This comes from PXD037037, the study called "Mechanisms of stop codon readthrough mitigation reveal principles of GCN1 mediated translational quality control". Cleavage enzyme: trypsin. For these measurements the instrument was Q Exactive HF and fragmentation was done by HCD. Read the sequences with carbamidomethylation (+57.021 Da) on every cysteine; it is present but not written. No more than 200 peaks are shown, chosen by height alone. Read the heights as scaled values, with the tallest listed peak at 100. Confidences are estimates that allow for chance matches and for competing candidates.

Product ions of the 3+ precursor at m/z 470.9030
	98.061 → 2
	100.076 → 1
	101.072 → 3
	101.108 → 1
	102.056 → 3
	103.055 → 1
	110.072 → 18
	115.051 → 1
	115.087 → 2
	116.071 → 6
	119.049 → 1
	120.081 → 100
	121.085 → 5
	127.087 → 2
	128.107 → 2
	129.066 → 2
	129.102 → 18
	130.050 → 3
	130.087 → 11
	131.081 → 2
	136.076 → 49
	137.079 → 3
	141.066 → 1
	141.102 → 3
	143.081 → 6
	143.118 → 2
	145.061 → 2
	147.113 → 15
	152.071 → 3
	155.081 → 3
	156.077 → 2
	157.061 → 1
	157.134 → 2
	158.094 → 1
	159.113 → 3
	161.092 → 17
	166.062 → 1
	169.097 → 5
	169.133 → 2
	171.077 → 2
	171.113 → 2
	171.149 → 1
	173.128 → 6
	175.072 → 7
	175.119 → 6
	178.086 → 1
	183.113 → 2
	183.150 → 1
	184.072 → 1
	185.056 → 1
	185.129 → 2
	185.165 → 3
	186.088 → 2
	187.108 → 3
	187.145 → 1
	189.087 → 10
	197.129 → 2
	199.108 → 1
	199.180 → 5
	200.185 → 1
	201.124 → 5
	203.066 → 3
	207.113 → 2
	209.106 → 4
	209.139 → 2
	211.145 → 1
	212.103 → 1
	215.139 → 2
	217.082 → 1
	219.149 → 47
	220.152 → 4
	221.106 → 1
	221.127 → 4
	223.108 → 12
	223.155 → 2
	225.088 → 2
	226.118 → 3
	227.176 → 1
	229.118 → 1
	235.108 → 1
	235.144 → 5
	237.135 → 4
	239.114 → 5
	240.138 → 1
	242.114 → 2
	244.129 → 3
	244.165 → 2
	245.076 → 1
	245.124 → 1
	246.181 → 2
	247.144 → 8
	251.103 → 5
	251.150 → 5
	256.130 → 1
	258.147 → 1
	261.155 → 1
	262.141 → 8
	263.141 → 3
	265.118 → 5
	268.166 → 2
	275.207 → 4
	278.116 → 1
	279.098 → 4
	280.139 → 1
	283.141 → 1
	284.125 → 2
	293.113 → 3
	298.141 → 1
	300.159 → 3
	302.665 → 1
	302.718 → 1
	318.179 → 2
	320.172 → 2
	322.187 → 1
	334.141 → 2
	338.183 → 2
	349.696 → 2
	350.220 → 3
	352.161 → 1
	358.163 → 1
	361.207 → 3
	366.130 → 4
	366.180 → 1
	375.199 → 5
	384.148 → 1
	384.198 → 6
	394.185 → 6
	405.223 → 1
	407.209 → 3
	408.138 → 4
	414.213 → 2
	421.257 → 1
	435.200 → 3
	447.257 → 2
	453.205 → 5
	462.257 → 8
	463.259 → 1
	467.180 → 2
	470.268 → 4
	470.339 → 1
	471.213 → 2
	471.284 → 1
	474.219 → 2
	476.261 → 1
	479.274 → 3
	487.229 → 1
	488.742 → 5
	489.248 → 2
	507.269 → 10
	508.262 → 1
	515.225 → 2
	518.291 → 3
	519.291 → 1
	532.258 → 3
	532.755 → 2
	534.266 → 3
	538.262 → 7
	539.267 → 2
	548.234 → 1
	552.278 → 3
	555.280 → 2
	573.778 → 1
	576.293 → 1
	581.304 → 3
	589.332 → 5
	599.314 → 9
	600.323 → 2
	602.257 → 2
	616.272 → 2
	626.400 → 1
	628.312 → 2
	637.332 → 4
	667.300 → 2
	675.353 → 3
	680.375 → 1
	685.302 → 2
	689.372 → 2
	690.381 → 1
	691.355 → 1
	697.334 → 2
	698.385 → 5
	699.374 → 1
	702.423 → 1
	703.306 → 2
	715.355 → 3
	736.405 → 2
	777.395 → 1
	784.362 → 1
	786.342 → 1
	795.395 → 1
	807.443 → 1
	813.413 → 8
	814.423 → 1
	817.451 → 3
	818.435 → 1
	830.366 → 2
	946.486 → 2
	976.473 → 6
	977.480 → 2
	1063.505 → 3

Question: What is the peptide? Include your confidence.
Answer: FVTSYDVHTVDK
Probability: 99%

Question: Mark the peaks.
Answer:
120.081  immonium F
136.076  immonium Y
219.149  a2
110.072  immonium H
129.102  y1-H2O
161.092  int(TS-CO)
147.113  y1
223.108  int(SY-CO)
130.087  y1-NH3
189.087  int(TS)
599.314  y5
262.141  y2
813.413  y7
247.144  b2
462.257  y4
976.473  y8
173.128  int(VT-CO)
698.385  y6
201.124  int(VT)
251.103  int(SY)
488.742  y8 2+
121.085  immonium F isotope
239.114  int(HT)
366.130  int(SYD)
237.135  int(VH)
279.098  int(YD)
220.152  a2 isotope
137.079  immonium Y isotope
300.159  y5 2+
361.207  y3
1063.505  y9
532.258  y9 2+
581.304  y5-H2O
244.129  y2-H2O
407.209  y7 2+
349.696  y6 2+
171.077  int(TS-H2O)
515.225  int(YDVH)
338.183  int(VHT)
467.180  int(TSYD)
600.323  y5 isotope
183.113  int(VT-H2O)
489.248  y8 2+ isotope
320.172  int(VHT-H2O)
532.755  y9 2+ isotope
209.139  int(VH-CO)
977.480  y8 isotope
101.108  immonium K
352.161  int(DVH)
814.423  y7 isotope
573.778  y10-H2O 2+
463.259  y4 isotope
680.375  y6-H2O
221.106  int(HT-H2O)
795.395  y7-H2O

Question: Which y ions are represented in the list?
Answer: y1, y2, y3, y4, y5, y6, y7, y8 and y9.